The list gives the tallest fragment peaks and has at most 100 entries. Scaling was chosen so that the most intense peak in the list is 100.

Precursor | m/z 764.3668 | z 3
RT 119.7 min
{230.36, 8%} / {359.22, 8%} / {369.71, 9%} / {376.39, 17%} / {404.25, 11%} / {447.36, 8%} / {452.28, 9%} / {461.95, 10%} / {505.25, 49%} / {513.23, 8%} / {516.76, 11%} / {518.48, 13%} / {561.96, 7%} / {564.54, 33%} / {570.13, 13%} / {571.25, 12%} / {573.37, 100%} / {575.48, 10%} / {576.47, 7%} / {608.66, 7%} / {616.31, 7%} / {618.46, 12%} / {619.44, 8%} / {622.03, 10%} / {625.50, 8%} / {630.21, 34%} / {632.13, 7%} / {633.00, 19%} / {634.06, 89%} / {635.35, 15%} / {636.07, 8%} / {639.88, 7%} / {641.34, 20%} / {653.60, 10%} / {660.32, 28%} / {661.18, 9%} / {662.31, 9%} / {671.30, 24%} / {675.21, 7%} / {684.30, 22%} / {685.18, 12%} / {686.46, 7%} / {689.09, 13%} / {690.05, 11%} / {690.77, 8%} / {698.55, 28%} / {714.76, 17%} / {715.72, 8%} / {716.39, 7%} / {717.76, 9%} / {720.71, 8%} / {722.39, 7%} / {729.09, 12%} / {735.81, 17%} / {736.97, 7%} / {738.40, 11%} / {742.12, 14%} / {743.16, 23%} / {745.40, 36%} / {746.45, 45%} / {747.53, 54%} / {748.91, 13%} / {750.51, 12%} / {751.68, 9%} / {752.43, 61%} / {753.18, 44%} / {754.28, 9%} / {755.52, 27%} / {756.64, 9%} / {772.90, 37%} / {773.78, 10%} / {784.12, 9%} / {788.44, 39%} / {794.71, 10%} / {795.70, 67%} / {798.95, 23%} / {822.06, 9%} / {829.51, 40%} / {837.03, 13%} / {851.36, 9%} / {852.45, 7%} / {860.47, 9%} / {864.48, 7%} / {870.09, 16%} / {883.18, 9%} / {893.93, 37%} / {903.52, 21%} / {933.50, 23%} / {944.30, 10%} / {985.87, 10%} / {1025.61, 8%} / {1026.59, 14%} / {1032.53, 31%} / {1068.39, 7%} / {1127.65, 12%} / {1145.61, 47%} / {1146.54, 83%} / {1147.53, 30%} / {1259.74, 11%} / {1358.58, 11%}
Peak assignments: y3+ 404.25 | y4+ 505.25 | y6+ 747.53 | y7+ 933.50 | y9+ 1145.61 | y9++ 573.37 | y10+ 1259.74 | y10++ 630.21 | y12++ 752.43 | b4+ 660.32 | b5+ 788.44 | b6+ 903.52 | b7+ 1032.53 | b8+ 1146.54 | b10+ 1358.58 | b11++ 772.90 | b12++ 829.51 | b13++ 893.93 | y5-H2O+ 616.31 | b4+ iso1 661.18 | b8+ iso1 1147.53
Plausible peptides:
#1 [+229.1629]-LDMAQDENPDWLETTQR	very strong, 99%
Theoretical neutral mass: 2290.0739 Da
Precursor mass error: +2.1 ppm
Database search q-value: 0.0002
Source protein: Uncharacterized protein (PAPYR_3539, A0ABQ8ULU6)
Residues: 459-475
Taxon: Paratrimastix pyriformis

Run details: Biological source: Paratrimastix pyriformis. Enzyme: trypsin. The instrument was Orbitrap Fusion, and the fragmentation method was CID. Fragment masses are of low resolution, good to about 0.5 m/z.